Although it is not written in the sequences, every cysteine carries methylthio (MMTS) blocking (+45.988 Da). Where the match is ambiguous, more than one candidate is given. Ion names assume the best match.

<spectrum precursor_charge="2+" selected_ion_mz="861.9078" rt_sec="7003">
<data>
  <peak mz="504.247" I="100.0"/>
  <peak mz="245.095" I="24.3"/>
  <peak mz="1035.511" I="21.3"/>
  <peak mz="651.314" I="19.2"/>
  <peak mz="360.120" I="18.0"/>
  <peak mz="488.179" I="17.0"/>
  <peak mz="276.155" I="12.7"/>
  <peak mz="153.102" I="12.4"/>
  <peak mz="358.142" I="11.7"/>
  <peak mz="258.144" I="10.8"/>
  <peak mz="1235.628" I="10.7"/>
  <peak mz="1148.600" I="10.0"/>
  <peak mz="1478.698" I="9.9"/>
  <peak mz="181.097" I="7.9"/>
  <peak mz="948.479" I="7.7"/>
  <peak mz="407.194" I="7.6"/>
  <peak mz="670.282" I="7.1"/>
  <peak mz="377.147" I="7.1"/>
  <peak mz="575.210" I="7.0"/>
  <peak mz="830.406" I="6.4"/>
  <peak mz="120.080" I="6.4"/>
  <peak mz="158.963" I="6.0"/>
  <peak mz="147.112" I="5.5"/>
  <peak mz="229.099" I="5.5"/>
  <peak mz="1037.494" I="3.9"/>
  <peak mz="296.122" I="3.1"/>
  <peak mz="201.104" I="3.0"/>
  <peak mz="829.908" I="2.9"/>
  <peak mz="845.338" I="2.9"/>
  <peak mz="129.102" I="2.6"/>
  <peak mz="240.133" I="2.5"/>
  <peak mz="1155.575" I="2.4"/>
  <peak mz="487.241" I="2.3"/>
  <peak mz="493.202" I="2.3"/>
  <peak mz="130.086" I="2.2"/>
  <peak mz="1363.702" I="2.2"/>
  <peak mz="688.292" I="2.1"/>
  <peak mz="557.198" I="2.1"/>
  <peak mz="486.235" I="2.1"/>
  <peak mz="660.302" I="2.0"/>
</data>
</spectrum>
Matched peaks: 147.112 -> y_1 +K; 276.155 -> y_2 +E; 407.194 -> y_3 +M; 504.247 -> y_4 +P; 651.314 -> y_5 +F; 948.479 -> y_8 +SPL; 1035.511 -> y_9 +S; 1148.600 -> y_10 +I; 1235.628 -> y_11 +S; 245.095 -> b_2 +PM[+15.9949]; 360.120 -> b_3 +D; 488.179 -> b_4 +Q; 575.210 -> b_5 +S; 688.292 -> b_6 +I; 129.102 -> y_1-H2O; 130.086 -> y_1-NH3; 258.144 -> y_2-H2O; 486.235 -> y_4-H2O; 181.097 -> b_2-CH4SO; 296.122 -> b_3-CH4SO; 557.198 -> b_5-H2O; 670.282 -> b_6-H2O; 845.338 -> b_8-NH3; 660.302 -> a_6; 829.908 -> p-CH4SO^2+; 201.104 -> internal-PM-CO; 229.099 -> internal-PM; 358.142 -> internal-PME; 120.080 -> imm(F)
Peptide call: PM[+15.9949]DQSISSPLFPMEK, 99%
PTMs: oxidation on M2
Calculated mass: 1721.8004 Da
Matched intensity: 85%
Bonds covered: 11 of 14
From protein: Arrestin-related trafficking adapter 3 (ALY2, P47029)
Protein's organism: Saccharomyces cerevisiae
Precursor neutral mass: 1721.801 Da

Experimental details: Sample organism: Saccharomyces cerevisiae. Recorded for this sample: material: whole cell lysate, affinity pulldown eluate; medium: YPD; time: mid-exponential phase. Proteolysis was carried out with trypsin. The data come from Q Exactive.